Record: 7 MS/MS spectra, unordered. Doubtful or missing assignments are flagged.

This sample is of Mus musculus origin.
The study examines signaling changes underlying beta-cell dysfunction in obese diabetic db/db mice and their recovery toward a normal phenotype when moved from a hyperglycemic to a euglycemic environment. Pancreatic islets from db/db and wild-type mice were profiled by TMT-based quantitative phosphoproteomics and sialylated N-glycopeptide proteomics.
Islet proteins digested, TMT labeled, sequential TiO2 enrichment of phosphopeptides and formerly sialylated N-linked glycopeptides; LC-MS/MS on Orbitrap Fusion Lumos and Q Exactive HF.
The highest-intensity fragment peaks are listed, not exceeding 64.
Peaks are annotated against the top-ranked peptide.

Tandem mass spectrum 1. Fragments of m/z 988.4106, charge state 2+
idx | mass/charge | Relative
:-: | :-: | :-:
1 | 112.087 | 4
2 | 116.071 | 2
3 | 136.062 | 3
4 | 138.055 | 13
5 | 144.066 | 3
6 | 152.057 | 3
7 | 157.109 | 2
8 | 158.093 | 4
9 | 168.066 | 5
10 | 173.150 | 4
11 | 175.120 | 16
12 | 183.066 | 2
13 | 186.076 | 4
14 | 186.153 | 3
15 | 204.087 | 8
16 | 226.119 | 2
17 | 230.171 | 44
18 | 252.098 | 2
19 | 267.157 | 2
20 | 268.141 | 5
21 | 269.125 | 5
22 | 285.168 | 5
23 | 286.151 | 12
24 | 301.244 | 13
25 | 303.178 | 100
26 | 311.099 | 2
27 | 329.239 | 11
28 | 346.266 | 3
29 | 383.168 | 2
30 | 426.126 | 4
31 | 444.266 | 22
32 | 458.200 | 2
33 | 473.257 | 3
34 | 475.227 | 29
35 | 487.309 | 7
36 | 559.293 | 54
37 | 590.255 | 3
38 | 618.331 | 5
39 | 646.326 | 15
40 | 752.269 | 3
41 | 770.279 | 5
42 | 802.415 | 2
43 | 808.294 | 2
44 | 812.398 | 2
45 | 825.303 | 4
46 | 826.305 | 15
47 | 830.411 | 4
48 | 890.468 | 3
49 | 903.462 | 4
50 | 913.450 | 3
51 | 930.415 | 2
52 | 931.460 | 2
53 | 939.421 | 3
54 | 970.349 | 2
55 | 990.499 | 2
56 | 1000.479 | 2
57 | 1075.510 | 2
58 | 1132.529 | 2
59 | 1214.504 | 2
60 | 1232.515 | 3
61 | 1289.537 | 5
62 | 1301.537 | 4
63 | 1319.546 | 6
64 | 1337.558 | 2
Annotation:
175.120	y1
303.178	y2
475.227	y4
590.255	y5
329.239	b1
444.266	b2
559.293	b3
646.326	b4
830.411	b6
931.460	b7
1075.510	b9
1132.529	b10
157.109	y1-H2O
158.093	y1-NH3
285.168	y2-H2O
286.151	y2-NH3
458.200	y4-NH3
1232.515	y13-H3PO4
1319.546	y14-H3PO4
812.398	b6-H2O
913.450	b7-H2O
1000.479	b8-H2O
301.244	a1
618.331	a4
802.415	a6
903.462	a7
939.421	precursor-H3PO4^2
112.087	R-NH3 immonium
230.171	whole tag
Top candidate: (+229.16)-VDDSPSTSGGSS(+79.97)DGDQR (confidence 45%) or (+229.16)-VDDSPSTSGGS(+79.97)SDGDQR (confidence 45%)
Positional isomers that this scan does not fully resolve.

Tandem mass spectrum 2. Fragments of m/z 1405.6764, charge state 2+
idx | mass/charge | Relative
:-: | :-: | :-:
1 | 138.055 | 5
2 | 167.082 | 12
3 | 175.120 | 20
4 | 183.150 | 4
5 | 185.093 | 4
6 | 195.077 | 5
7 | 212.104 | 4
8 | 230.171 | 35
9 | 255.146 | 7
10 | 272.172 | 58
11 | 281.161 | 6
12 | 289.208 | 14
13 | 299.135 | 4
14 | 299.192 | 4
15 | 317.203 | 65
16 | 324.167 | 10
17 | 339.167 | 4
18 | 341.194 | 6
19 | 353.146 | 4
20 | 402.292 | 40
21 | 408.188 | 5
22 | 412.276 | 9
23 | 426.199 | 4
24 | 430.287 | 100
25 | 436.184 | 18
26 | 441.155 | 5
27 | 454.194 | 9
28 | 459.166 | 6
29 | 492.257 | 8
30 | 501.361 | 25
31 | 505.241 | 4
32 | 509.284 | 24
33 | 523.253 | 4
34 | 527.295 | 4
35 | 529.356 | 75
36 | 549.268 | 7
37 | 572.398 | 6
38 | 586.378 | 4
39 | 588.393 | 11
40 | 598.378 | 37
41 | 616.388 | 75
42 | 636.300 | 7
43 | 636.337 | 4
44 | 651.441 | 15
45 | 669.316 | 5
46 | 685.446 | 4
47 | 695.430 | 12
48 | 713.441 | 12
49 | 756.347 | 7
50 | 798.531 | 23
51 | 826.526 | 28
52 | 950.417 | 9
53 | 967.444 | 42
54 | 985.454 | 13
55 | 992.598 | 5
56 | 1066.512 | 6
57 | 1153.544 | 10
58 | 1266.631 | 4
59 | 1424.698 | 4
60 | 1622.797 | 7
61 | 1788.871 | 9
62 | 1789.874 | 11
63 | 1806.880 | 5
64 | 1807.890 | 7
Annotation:
175.120	y1
272.172	y2
317.203	b1
430.287	b2
529.356	b3
616.388	b4
713.441	b5
826.526	b6
255.146	y2-NH3
341.194	y3-H3PO4
509.284	y5-H3PO4
669.316	y6-H3PO4
756.347	y7-H3PO4
967.444	y9-H3PO4
1066.512	y10-H3PO4
1153.544	y11-H3PO4
1266.631	y12-H3PO4
1424.698	y14-H3PO4
1622.797	y16-H3PO4
412.276	b2-H2O
598.378	b4-H2O
695.430	b5-H2O
992.598	b8-H3PO4
289.208	a1
402.292	a2
501.361	a3
588.393	a4
685.446	a5
798.531	a6
167.082	SP-H2O internal
185.093	SP internal
212.104	PN internal
299.135	PNS internal
459.166	PNSC(+57.02) internal
230.171	whole tag
Top candidate: (+229.16)-SLVSPIPS(+79.97)PTGTISVPNSC(+57.02)PAS(+79.97)PR (confidence 95%)
Modified residues: a TMT 6/10/11-plex tag on the N-terminus, phosphorylation on S8, carbamidomethylation on C19 and phosphorylation on S22
Intensity explained: 80%

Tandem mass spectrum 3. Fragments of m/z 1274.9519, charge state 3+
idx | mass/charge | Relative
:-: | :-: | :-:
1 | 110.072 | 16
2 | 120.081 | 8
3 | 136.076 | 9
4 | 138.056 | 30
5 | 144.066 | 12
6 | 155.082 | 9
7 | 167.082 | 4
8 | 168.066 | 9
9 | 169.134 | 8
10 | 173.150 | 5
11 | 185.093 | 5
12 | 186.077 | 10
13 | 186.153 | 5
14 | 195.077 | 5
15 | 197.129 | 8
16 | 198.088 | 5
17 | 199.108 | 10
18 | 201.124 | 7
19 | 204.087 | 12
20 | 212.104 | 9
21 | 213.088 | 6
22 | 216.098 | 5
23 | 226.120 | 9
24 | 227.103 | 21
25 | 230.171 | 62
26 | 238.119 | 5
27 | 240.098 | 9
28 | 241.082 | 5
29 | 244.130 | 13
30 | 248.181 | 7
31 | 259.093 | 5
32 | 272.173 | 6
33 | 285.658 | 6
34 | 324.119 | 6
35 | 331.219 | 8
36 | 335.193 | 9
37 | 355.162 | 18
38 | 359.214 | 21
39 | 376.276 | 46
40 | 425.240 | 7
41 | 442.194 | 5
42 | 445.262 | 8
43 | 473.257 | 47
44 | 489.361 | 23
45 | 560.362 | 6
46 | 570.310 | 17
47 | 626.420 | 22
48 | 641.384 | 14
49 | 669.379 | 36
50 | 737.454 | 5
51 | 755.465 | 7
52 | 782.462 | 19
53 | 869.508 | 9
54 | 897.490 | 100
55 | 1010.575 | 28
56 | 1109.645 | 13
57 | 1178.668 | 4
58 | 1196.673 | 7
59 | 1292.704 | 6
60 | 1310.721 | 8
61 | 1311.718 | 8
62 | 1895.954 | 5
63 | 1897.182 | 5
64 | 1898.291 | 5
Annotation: no assignments
Top candidate: no reliable match

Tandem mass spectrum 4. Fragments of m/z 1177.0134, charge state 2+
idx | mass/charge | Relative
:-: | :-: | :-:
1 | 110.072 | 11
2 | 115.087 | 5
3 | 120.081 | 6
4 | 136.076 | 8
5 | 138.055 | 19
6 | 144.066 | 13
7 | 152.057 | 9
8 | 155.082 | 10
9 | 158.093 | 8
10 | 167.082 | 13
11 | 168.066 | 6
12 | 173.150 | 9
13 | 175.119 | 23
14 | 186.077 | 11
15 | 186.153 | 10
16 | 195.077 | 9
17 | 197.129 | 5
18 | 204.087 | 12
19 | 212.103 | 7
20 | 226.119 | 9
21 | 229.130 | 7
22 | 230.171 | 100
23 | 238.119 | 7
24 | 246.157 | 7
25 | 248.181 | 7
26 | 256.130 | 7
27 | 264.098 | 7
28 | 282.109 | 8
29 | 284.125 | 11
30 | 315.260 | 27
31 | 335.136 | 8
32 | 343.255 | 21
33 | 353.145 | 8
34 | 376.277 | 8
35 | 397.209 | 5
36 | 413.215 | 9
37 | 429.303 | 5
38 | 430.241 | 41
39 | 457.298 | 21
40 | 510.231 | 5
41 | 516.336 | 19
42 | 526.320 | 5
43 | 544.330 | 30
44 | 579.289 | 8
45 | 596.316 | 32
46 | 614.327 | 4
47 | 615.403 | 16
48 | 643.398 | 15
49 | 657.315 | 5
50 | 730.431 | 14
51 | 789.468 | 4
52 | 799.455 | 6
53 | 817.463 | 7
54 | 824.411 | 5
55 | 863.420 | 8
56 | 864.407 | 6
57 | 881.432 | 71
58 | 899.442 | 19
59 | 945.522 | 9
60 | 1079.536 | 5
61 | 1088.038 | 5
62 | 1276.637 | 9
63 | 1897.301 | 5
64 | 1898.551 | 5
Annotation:
175.119	y1
246.157	y2
430.241	y4
343.255	b1
457.298	b2
544.330	b3
643.398	b4
730.431	b5
817.463	b6
945.522	b7
158.093	y1-NH3
229.130	y2-NH3
413.215	y4-NH3
596.316	y6-H3PO4
824.411	y8-H3PO4
881.432	y9-H3PO4
526.320	b3-H2O
799.455	b6-H2O
1276.637	b10-H3PO4
315.260	a1
429.303	a2
516.336	a3
615.403	a4
789.468	a6
155.082	GP internal
238.119	PSA-H2O internal
256.130	PSA internal
120.081	F immonium
230.171	whole tag
Top candidate: (+229.16)-INSVSSQFS(+79.97)DGPMPS(+79.97)PSAR (confidence 98%)
Modified residues: a TMT 6/10/11-plex tag on the N-terminus, phosphorylation on S9 and phosphorylation on S15
Intensity explained: 65%

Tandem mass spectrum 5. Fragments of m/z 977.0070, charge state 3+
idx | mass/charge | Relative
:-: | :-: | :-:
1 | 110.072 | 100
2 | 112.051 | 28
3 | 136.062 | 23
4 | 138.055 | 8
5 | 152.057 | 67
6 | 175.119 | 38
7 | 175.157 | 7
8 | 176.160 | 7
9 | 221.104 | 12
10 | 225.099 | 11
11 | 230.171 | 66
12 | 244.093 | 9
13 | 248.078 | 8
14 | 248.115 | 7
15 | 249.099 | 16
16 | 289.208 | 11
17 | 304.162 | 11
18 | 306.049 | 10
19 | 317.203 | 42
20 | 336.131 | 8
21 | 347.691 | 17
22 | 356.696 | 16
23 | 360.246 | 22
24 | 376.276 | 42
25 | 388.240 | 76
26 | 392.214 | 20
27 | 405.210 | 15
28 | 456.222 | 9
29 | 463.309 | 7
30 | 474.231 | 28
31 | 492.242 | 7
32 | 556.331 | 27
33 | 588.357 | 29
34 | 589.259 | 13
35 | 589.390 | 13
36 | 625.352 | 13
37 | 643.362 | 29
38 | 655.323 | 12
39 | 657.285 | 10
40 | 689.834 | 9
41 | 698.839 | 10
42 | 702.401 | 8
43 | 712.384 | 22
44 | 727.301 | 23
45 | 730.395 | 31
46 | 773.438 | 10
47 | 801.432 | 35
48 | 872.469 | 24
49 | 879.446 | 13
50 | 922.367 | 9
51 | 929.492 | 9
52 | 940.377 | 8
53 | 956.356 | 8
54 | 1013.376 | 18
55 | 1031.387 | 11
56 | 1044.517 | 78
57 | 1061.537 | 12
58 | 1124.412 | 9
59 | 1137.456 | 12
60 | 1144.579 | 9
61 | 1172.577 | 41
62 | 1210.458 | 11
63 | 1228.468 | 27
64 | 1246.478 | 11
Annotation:
175.119	y1
304.162	y2
405.210	y3
317.203	b1
388.240	b2
556.331	b4
643.362	b5
730.395	b6
801.432	b7
872.469	b8
929.492	b9
1044.517	b10
1172.577	b11
655.323	b12^2
474.231	y4-H3PO4
589.259	y5-H3PO4
625.352	b5-H2O
712.384	b6-H2O
689.834	b13-H3PO4^2
289.208	a1
360.246	a2
702.401	a6
773.438	a7
1144.579	a11
244.093	DQ internal
110.072	H immonium
230.171	whole tag
Top candidate: (+229.16)-SAPASSAAGDQHS(+79.97)QGS(+79.97)C(+57.02)SS(+79.97)DS(+79.97)TER (confidence 30%) or (+229.16)-SAPASSAAGDQHSQGS(+79.97)C(+57.02)S(+79.97)S(+79.97)DS(+79.97)TER (confidence 25%) or (+229.16)-SAPASSAAGDQHS(+79.97)QGSC(+57.02)S(+79.97)S(+79.97)DS(+79.97)TER (confidence 20%) or (+229.16)-SAPASSAAGDQHS(+79.97)QGS(+79.97)C(+57.02)S(+79.97)SDS(+79.97)TER (confidence 20%)
Positional isomers that this scan does not fully resolve.

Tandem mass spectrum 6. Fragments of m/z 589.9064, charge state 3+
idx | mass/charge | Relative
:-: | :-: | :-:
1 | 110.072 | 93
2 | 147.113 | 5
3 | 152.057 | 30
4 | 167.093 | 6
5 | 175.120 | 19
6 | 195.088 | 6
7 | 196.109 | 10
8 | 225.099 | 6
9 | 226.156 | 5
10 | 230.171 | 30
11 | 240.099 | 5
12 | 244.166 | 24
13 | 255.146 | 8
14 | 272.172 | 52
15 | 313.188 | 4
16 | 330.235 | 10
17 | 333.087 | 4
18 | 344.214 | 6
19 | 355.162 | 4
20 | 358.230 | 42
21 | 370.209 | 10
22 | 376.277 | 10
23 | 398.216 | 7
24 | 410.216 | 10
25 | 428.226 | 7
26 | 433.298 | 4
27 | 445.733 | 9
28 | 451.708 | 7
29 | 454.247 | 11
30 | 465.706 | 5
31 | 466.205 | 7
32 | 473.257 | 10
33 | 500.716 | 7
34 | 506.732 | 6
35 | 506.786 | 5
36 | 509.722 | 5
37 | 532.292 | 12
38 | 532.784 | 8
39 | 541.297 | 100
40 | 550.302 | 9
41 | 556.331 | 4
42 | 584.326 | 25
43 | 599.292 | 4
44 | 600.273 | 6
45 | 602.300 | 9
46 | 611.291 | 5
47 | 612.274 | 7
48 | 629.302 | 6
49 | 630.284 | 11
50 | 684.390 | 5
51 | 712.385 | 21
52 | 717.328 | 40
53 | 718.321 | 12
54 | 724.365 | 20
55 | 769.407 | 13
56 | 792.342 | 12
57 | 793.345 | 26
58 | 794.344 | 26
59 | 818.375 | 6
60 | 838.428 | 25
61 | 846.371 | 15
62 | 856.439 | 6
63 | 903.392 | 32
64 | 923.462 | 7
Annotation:
175.120	y1
272.172	y2
344.214	b1
473.257	b2
602.300	b3
717.328	b4
846.371	b5
903.392	b6
255.146	y2-NH3
428.226	y4-H3PO4
630.284	y6-H3PO4
818.375	a5
110.072	H immonium
230.171	whole tag
718.321	b4+i
Top candidate: (+229.16)-NEEDEGHSN(+0.98)SS(+79.97)PR (confidence 80%) or (+229.16)-NEEDEGHSN(+0.98)S(+79.97)SPR (confidence 10%)
Positional isomers that this scan does not fully resolve.

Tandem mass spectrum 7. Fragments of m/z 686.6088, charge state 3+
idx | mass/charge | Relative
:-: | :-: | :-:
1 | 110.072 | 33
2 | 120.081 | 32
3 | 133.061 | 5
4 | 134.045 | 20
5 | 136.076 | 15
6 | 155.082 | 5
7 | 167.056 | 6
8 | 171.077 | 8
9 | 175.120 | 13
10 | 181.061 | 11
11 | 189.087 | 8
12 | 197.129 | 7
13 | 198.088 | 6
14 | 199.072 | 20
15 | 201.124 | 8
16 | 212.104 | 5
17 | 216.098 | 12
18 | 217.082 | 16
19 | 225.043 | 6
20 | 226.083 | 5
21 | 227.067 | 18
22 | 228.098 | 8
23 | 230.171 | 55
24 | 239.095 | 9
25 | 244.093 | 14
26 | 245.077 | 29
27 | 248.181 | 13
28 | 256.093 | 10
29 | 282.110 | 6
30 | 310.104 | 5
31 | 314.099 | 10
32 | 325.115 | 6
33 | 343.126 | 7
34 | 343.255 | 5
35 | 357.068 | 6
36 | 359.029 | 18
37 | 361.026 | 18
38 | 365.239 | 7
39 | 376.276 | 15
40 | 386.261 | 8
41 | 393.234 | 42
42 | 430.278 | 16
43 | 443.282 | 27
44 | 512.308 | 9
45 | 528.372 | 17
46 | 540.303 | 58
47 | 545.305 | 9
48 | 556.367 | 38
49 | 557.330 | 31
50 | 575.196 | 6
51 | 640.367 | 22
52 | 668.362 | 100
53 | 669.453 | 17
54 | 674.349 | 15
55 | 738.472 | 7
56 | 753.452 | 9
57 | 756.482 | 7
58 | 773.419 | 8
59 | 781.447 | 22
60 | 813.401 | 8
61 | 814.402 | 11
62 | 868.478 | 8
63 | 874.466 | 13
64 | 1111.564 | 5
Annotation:
134.045	y1
393.234	b1
540.303	b2
668.362	b3
781.447	b4
868.478	b5
1111.564	b7
245.077	y2-H2O
365.239	a1
512.308	a2
640.367	a3
753.452	a4
120.081	F immonium
136.076	Y immonium
230.171	whole tag
Top candidate: (+229.16)-YFQISQDEDGS(+79.97)ESED (confidence 60%) or (+229.16)-YFQISQDEDGSES(+79.97)ED (confidence 40%)
Positional isomers that this scan does not fully resolve.